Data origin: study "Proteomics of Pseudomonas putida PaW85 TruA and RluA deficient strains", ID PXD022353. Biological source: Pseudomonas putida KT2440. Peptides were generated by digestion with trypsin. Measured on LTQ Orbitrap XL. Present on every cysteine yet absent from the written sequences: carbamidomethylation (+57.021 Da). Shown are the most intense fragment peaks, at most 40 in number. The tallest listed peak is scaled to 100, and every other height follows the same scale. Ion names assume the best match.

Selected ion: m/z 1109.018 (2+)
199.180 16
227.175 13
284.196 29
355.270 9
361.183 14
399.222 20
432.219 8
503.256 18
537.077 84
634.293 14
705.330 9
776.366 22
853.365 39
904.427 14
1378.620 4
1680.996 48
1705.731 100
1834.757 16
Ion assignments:
199.180  a2
227.175  b2
284.196  b3
361.183  y3
399.222  IGVE internal
432.219  y4
503.256  y5
634.293  y6
705.330  y7
776.366  y8
853.365  y16++
904.427  y9
1378.620  y13
1705.731  y16
1834.757  y17
Top hit: IIGVEPDDSNCLQAAMAAGER 0.99
Modifications: only the fixed ones | Backbone bonds with an ion: 12 of 20 | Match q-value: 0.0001 | Protein: L-threonine dehydratase (ilvA-II, Q88CN1) | Observed mass: 2216.021 Da